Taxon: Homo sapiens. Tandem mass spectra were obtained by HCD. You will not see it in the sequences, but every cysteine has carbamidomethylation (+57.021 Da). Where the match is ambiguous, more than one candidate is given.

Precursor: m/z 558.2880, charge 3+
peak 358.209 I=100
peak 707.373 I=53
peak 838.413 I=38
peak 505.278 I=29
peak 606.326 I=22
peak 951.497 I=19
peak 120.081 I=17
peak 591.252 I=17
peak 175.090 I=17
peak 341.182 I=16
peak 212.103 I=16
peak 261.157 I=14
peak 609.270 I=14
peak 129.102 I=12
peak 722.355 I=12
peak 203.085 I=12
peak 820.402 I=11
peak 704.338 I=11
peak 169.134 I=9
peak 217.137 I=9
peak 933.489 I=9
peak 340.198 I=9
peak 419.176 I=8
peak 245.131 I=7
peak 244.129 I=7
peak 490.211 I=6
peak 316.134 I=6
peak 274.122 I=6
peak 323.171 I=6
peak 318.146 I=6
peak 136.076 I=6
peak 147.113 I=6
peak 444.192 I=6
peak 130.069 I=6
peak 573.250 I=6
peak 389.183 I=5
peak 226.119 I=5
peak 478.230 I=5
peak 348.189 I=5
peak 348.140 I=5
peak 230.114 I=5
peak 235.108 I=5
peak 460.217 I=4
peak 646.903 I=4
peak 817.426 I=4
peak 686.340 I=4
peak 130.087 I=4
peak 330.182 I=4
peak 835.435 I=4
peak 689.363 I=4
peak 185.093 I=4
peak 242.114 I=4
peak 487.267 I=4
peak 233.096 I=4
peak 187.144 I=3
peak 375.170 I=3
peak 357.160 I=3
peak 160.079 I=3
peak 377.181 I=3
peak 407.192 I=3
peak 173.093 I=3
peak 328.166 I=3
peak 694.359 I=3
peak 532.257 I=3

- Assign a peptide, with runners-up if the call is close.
  MAATSFILMTTFPNK (prob. 99%)

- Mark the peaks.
  147.113 y1; 261.157 y2; 358.209 y3; 505.278 y4; 606.326 y5; 707.373 y6; 838.413 y7; 951.497 y8; 203.085 b2; 274.122 b3; 375.170 b4; 609.270 b6; 722.355 b7; 835.435 b8; 129.102 y1-H2O; 130.087 y1-NH3; 244.129 y2-NH3; 340.198 y3-H2O; 341.182 y3-NH3; 487.267 y4-H2O; 689.363 y6-H2O; 820.402 y7-H2O; 933.489 y8-H2O; 357.160 b4-H2O; 444.192 b5-H2O; 704.338 b7-H2O; 817.426 b8-H2O; 175.090 a2; 694.359 a7; 173.093 int. AT; 212.103 int. PN; 217.137 int. LM-CO; 233.096 int. MT; 235.108 int. SF; 245.131 int. LM; 330.182 int. SFI-H2O; 348.189 int. SFI; 407.192 int. ATSF; 460.217 int. TFPN; 120.081 imm. F